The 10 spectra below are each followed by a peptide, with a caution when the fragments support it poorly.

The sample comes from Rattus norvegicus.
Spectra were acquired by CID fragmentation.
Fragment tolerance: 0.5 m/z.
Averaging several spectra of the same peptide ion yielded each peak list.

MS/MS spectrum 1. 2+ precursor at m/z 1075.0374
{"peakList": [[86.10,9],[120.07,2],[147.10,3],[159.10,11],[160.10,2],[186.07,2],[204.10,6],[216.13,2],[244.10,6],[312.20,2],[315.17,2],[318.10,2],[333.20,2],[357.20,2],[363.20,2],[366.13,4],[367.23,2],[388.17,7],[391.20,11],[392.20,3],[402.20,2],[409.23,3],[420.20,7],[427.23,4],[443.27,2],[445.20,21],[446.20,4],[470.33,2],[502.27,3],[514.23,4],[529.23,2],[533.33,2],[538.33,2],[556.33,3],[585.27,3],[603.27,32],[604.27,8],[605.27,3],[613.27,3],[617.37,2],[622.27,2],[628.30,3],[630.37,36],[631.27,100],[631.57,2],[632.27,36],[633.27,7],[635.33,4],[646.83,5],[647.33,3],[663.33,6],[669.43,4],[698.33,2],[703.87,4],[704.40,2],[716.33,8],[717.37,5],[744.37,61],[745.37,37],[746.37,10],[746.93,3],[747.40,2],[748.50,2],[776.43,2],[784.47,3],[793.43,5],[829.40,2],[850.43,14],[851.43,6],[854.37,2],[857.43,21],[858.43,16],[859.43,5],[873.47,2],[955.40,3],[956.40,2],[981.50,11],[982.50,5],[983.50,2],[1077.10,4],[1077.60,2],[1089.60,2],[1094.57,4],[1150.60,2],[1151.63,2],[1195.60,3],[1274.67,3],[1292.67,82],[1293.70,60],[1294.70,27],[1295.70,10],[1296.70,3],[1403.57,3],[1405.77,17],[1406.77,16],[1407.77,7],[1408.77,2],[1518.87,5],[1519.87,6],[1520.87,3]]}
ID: Q(pyro)EFGWIIPTLMGYPLSEGK (99%)
Residues the ladder does not order: Q1-F3
Peak identities: 147.10 (y1 +K), 204.10 (y2 +G), 333.20 (y3 +E), 420.20 (y4 +S), 533.33 (y5 +L), 630.37 (y6 +P), 793.43 (y7 +Y), 850.43 (y8 +G), 981.50 (y9 +M), 1094.57 (y10 +L), 1195.60 (y11 +T), 1292.67 (y12 +P), 646.83 (y12(2+)), 1405.77 (y13 +I), 1518.87 (y14 +I), 388.17 (b3 +Q(pyro)EF), 445.20 (b4 +G), 631.27 (b5 +W), 744.37 (b6 +I), 857.43 (b7 +I), 1519.87 (b13), 186.07 (y2-H2O), 315.17 (y3-H2O), 402.20 (y4-H2O), 776.43 (y7-NH3), 1274.67 (y12-H2O), 427.23 (b4-H2O), 613.27 (b5-H2O), 1150.60 (b10-H2O), 603.27 (a5), 716.33 (a6), 829.40 (a7), 86.10 (L/I immonium), 120.07 (F immonium), 159.10 (W immonium), 446.20 (b4 M+1), 745.37 (b6 M+1), 851.43 (y8 M+1), 982.50 (y9 M+1), 1293.70 (y12 M+1), 1406.77 (y13 M+1), 1520.87 (b13 M+1)

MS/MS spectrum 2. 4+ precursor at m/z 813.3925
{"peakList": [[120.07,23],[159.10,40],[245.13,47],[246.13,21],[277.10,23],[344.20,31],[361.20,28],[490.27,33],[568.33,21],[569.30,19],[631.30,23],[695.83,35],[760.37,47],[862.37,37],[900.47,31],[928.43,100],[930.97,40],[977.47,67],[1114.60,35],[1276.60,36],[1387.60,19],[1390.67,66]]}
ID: DRVPEYPAWFEPFVIQWLDENEEVSR (90%)
Residues the ladder does not order: D1-Y6, P7-A8, P12-Q16, W17-L18, E20-E22, V24-R26
Peak identities: 361.20 (y3 +VSR), 490.27 (y4 +E), 862.37 (y7 +ENE), 977.47 (y8 +D), 1276.60 (y10 +WL), 930.97 (y15(2+)), 760.37 (b6), 928.43 (b8 +PA), 1114.60 (b9 +W), 631.30 (b10(2+) +F), 1390.67 (b11 +E), 695.83 (b11(2+)), 245.13 (y2-NH3), 344.20 (y3-NH3), 1387.60 (y11-NH3), 900.47 (a8), 120.07 (F immonium), 159.10 (W immonium)

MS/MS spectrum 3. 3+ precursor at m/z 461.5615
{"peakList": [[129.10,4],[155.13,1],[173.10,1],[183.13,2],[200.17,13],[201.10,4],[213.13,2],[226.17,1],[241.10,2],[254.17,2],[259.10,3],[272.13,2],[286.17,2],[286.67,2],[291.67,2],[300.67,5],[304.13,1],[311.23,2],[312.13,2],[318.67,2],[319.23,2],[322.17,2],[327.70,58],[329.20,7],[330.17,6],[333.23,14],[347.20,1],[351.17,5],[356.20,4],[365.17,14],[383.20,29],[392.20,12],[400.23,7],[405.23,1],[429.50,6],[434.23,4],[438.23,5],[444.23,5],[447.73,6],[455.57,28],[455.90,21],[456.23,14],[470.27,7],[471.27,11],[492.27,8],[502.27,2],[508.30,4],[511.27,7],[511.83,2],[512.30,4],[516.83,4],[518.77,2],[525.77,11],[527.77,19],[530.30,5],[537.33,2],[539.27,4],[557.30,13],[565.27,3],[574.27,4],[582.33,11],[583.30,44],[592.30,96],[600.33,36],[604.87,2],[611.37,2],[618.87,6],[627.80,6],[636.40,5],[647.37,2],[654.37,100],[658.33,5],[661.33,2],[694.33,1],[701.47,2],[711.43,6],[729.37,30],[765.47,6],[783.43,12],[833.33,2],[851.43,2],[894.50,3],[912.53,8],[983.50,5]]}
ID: AKEAAEEPSHWK (99%)
Residues the ladder does not order: A1-K2
Peak identities: 333.23 (y2 +WK), 470.27 (y3 +H), 557.30 (y4 +S), 654.37 (y5 +P), 327.70 (y5(2+)), 783.43 (y6 +E), 392.20 (y6(2+)), 912.53 (y7 +E), 983.50 (y8 +A), 492.27 (y8(2+)), 527.77 (y9(2+) +A), 592.30 (y10(2+) +E), 200.17 (b2 +AK), 329.20 (b3 +E), 400.23 (b4 +A), 471.27 (b5 +A), 600.33 (b6 +E), 300.67 (b6(2+)), 729.37 (b7 +E), 365.17 (b7(2+)), 525.77 (b10(2+) +PSH), 618.87 (b11(2+) +W), 129.10 (y1-H2O), 539.27 (y4-H2O), 636.40 (y5-H2O), 311.23 (b3-H2O), 582.33 (b6-H2O), 383.20 (b4-NH3 or y6-H2O(2+)), 583.30 (y10-H2O(2+) or b6-NH3), 455.57 (parent-H2O(3+))

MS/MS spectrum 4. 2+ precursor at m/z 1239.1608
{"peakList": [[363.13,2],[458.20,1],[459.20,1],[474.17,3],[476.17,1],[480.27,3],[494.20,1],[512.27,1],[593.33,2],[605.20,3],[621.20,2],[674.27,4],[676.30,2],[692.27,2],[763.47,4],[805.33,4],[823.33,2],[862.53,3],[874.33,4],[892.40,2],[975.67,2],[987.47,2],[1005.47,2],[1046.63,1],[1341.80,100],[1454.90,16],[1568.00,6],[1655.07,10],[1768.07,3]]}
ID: ESMQM(ox)SLSLLPPTALVGLITFGR (80%) or ESM(ox)QMSLSLLPPTALVGLITFGR (20%)
The doubt is over which residue is modified.
Peak identities for the leading candidate: 480.27 (y4), 593.33 (y5 +I), 763.47 (y7 +GL), 862.53 (y8 +V), 975.67 (y9 +L), 1046.63 (y10 +A), 1341.80 (y13 +PPT), 1454.90 (y14 +L), 1568.00 (y15 +L), 1655.07 (y16 +S), 1768.07 (y17 +L), 476.17 (b4), 823.33 (b7 +M(ox)SL), 458.20 (b4-H2O), 459.20 (b4-NH3), 605.20 (b5-H2O), 692.27 (b6-H2O), 805.33 (b7-H2O), 892.40 (b8-H2O), 1005.47 (b9-H2O)

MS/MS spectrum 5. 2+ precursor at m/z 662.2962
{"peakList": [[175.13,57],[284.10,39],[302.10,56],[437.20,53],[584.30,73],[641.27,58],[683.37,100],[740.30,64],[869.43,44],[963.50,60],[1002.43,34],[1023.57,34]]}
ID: Q(pyro)VEDGEVFDFR (99%)
Residues the ladder does not order: Q1-D4, G5-E6
Peak identities: 175.13 (y1 +R), 437.20 (y3 +DF), 584.30 (y4 +F), 683.37 (y5 +V), 869.43 (y7 +GE), 641.27 (b6), 740.30 (b7 +V), 1002.43 (b9 +FD)

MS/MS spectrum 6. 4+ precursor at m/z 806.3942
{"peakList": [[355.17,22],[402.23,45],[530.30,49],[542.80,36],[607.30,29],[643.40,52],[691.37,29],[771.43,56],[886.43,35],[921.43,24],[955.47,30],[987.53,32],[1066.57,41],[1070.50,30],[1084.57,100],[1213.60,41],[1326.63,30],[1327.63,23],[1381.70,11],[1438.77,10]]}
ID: LPHNATTGYEELLSEEGPAEPTDGALQGGLR (90%)
Residues the ladder does not order: L1-Y9, E10-L12, L13-E16, P18-A19, G24-A25, G28-R31
Peak identities: 402.23 (y4), 530.30 (y5 +Q), 643.40 (y6 +L), 771.43 (y8 +GA), 886.43 (y9 +D), 987.53 (y10 +T), 1084.57 (y11 +P), 1213.60 (y12 +E), 1381.70 (y14 +PA), 691.37 (y14(2+)), 1438.77 (y15 +G), 955.47 (b9), 1326.63 (b12 +EEL), 921.43 (b17(2+)), 542.80 (b10(2+) or y11(2+)), 607.30 (b11(2+) or y12(2+)), 1066.57 (y11-H2O or b10-H2O), 1327.63 (b12 M+1)

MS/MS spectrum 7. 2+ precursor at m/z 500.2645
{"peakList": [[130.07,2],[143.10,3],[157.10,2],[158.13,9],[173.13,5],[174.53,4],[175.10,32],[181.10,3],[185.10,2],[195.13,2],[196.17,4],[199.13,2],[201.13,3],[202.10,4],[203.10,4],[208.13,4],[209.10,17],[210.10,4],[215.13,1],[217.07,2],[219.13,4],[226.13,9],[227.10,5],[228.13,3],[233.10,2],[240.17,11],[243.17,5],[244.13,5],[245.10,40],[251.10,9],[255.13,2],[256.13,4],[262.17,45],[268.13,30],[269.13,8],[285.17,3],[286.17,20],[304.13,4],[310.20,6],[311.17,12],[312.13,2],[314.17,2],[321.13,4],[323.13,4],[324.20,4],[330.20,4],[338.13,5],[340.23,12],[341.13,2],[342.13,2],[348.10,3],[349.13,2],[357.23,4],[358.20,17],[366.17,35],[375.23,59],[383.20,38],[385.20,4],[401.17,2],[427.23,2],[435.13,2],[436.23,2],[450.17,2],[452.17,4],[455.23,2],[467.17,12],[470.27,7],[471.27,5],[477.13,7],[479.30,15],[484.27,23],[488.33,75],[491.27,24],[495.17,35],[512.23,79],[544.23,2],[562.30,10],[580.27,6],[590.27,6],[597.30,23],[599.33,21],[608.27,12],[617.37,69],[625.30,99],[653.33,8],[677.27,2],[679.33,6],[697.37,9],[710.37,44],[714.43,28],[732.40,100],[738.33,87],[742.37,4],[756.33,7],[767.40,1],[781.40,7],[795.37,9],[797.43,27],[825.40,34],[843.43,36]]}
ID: Q(pyro)RDELLSR (99%)
Residues the ladder does not order: Q1-R2
Peak identities: 175.10 (y1 +R), 262.17 (y2 +S), 375.23 (y3 +L), 488.33 (y4 +L), 617.37 (y5 +E), 732.40 (y6 +D), 268.13 (b2 +Q(pyro)R), 383.20 (b3 +D), 512.23 (b4 +E), 625.30 (b5 +L), 738.33 (b6 +L), 825.40 (b7 +S), 157.10 (y1-H2O), 158.13 (y1-NH3), 244.13 (y2-H2O), 357.23 (y3-H2O), 358.20 (y3-NH3), 470.27 (y4-H2O), 599.33 (y5-H2O), 714.43 (y6-H2O), 251.10 (b2-NH3), 366.17 (b3-NH3), 495.17 (b4-NH3), 608.27 (b5-NH3), 240.17 (a2), 484.27 (a4), 597.30 (a5), 797.43 (a7), 245.10 (y2-NH3 or y4(2+)), 491.27 (parent-H2O(2+))

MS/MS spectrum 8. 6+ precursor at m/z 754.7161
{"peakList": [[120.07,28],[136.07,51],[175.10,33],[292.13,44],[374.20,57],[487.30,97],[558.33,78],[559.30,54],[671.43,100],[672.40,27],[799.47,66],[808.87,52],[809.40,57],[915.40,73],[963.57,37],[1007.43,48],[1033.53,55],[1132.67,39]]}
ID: SNHHYC(cam)HVFTAFDVNLAYEIILTLGQAFEVAYQLALQAR (90%)
Residues the ladder does not order: S1-D13, V14-N15, L16-E29, A31-Y32, Q37-A38
Peak identities: 175.10 (y1 +R), 374.20 (y3 +QA), 487.30 (y4 +L), 558.33 (y5 +A), 671.43 (y6 +L), 799.47 (y7 +Q), 1033.53 (y9 +AY), 1132.67 (y10 +V), 808.87 (b13(2+)), 915.40 (b15(2+) +VN), 1007.43 (b17(2+) or a8), 120.07 (F immonium), 136.07 (Y immonium), 672.40 (y6 M+1)

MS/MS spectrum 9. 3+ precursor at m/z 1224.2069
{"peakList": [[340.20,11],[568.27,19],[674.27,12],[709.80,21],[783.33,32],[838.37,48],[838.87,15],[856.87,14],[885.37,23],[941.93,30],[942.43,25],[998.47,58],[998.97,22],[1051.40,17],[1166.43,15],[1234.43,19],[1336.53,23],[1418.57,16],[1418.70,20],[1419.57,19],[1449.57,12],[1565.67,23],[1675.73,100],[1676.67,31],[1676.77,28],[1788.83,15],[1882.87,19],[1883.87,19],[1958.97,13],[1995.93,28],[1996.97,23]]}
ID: HEC(cam)ISAYDEELAFFGLIPEIIGDC(cam)C(cam)YEEYK (90%)
Residues the ladder does not order: H1-E10, P18-E19, I21-G22, C24-Y26, E27-K30
Peak identities: 568.27 (y4), 1051.40 (y7 +C(cam)C(cam)Y), 1166.43 (y8 +D), 1336.53 (y10 +IG), 1449.57 (y11 +I), 1675.73 (y13 +PE), 838.37 (y13(2+)), 1788.83 (y14 +I), 1958.97 (y16 +GL), 1234.43 (b10), 674.27 (b11(2+) +L), 1418.70 (b12 +A), 709.80 (b12(2+)), 1565.67 (b13 +F), 783.33 (b13(2+)), 856.87 (b14(2+) +F), 885.37 (b15(2+) +G), 1882.87 (b16 +L), 941.93 (b16(2+)), 1995.93 (b17 +I), 998.47 (b17(2+)), 1419.57 (b12 M+1), 1676.67 (y13 M+1), 1883.87 (b16 M+1), 1996.97 (b17 M+1)

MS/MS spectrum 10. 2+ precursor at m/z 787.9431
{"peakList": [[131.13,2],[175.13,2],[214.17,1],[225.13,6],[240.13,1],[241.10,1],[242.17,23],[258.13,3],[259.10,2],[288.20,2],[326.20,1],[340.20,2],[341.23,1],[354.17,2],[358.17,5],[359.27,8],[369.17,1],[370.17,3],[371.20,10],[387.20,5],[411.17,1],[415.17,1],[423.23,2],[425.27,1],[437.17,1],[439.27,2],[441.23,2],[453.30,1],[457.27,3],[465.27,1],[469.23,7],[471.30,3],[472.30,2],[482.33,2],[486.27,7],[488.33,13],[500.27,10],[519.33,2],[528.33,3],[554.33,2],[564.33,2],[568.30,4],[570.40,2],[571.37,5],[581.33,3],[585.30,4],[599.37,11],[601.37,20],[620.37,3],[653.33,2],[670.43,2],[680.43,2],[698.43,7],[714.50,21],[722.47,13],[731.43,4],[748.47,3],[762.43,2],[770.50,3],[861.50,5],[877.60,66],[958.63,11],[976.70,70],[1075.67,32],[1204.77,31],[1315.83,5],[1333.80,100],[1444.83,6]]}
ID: IQEEVVYLLEALR (99%)
Residues the ladder does not order: none
Peak identities: 175.13 (y1 +R), 288.20 (y2 +L), 359.27 (y3 +A), 488.33 (y4 +E), 601.37 (y5 +L), 714.50 (y6 +L), 877.60 (y7 +Y), 439.27 (y7(2+)), 976.70 (y8 +V), 1075.67 (y9 +V), 1204.77 (y10 +E), 1333.80 (y11 +E), 731.43 (y12(2+) +Q), 242.17 (b2 +IQ), 371.20 (b3 +E), 500.27 (b4 +E), 599.37 (b5 +V), 698.43 (b6 +V), 861.50 (b7 +Y), 471.30 (y4-NH3), 958.63 (y8-H2O), 1315.83 (y11-H2O), 1444.83 (y12-NH3), 722.47 (y12-H2O(2+)), 225.13 (b2-NH3), 354.17 (b3-NH3), 581.33 (b5-H2O), 680.43 (b6-H2O), 214.17 (a2), 571.37 (a5), 670.43 (a6)